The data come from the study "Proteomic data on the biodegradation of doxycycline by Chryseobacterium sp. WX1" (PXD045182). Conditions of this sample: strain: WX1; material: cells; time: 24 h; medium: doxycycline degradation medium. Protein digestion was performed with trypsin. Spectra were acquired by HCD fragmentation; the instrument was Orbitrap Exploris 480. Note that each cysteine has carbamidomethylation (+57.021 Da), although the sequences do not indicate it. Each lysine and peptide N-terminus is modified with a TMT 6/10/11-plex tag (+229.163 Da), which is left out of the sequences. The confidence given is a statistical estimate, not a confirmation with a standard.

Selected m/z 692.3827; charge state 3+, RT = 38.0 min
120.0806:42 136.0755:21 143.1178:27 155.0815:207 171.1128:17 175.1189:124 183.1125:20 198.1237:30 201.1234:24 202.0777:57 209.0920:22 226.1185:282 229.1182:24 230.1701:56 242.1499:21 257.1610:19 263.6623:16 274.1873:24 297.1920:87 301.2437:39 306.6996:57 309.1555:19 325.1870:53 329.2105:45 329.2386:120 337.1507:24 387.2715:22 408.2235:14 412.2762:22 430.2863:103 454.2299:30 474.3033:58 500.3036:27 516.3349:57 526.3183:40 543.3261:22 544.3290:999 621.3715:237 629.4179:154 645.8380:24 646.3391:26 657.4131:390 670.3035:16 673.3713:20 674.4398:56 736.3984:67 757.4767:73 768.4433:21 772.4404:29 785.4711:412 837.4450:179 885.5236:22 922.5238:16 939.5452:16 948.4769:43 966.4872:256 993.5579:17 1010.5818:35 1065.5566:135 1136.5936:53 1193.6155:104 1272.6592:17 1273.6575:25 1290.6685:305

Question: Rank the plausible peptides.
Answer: VTNIQPGAVETDFSLVR
Match probability: 99%
Runners-up: none in contention

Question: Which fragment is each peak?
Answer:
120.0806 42 Imm-F
136.0755 21 unknown
143.1178 27 int(AV-CO)
155.0815 207 int(PG)
171.1128 17 int(AV)
175.1189 124 y(1)
183.1125 20 int(SL-H2O)
198.1237 30 int(QP-CO)
201.1234 24 int(SL)
202.0777 57 unknown
209.0920 22 unknown
226.1185 282 int(QP)
229.1182 24 int(VE)
230.1701 56 tag ion
242.1499 21 int(IQ)
257.1610 19 y(2)-NH3
263.6623 16 unknown
274.1873 24 y(2)
297.1920 87 unknown
301.2437 39 a(1)
306.6996 57 unknown
309.1555 19 unknown
325.1870 53 int(PGAV)
329.2105 45 unknown
329.2386 120 b(1)
337.1507 24 unknown
387.2715 22 y(3)
408.2235 14 unknown
412.2762 22 b(2)-H2O
430.2863 103 b(2)
454.2299 30 int(PGAVE)
474.3033 58 y(4)
500.3036 27 unknown
516.3349 57 a(3)
526.3183 40 b(3)-H2O
543.3261 22 unknown
544.3290 999 b(3)
621.3715 237 y(5)
629.4179 154 a(4)
645.8380 24 y(12)^2
646.3391 26 y(12)^2 M+1
657.4131 390 b(4)
670.3035 16 unknown
673.3713 20 unknown
674.4398 56 unknown
736.3984 67 y(6)
757.4767 73 a(5)
768.4433 21 b(5)-NH3
772.4404 29 unknown
785.4711 412 b(5)
837.4450 179 y(7)
885.5236 22 unknown
922.5238 16 b(7)-NH3
939.5452 16 b(7)
948.4769 43 y(8)-H2O
966.4872 256 y(8)
993.5579 17 b(8)-NH3
1010.5818 35 b(8)
1065.5566 135 y(9)
1136.5936 53 y(10)
1193.6155 104 y(11)
1272.6592 17 y(12)-H2O
1273.6575 25 y(12)-H2O M+1
1290.6685 305 y(12)

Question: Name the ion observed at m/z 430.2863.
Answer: Peak at m/z 430.2863, assigned b(2): the first 2 residues (VT), charge 1+.

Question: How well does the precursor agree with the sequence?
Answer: The theoretical m/z is 692.3827, which gives an error of +0.1 ppm.